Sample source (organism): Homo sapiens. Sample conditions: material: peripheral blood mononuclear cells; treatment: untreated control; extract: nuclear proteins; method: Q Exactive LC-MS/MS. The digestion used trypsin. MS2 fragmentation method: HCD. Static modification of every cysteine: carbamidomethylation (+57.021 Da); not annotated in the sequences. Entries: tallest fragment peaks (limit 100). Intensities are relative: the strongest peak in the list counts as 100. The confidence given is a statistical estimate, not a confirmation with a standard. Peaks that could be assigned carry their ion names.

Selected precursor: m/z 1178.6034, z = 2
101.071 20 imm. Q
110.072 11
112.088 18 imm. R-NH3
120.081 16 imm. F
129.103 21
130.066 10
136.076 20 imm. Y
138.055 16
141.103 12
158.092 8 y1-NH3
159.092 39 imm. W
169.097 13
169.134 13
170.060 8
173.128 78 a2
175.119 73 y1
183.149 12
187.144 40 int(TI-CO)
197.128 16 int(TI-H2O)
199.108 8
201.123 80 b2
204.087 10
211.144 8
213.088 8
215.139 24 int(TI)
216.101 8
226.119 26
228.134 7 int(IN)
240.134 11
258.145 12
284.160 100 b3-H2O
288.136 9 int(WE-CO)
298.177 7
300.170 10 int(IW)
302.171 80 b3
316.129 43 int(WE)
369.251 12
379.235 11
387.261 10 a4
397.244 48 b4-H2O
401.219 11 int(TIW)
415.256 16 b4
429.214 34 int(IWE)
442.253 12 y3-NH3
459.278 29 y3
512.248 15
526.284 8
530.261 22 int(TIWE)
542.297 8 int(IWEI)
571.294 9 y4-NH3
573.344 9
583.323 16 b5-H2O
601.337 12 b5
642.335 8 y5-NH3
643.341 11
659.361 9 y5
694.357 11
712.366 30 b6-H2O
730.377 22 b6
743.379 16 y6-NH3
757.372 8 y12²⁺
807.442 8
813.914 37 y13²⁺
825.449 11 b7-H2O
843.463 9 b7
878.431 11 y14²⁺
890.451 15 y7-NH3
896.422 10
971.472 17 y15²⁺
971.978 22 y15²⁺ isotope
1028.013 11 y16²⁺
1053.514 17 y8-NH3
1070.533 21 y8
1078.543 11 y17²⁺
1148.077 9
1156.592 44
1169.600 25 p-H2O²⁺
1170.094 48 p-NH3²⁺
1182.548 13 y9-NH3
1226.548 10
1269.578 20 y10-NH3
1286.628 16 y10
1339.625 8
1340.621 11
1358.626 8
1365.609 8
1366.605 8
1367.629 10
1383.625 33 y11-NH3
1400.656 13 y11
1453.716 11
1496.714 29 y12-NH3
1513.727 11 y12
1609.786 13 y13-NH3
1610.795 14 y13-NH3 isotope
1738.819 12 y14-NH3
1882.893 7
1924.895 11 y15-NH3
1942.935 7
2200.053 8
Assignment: TVTIWEIINSEYFTAEQRR - very high
Precursor error: +2.7 ppm
Explained intensity: 76%
Protein: Plectin (PLEC, Q15149)
Location: 3058-3076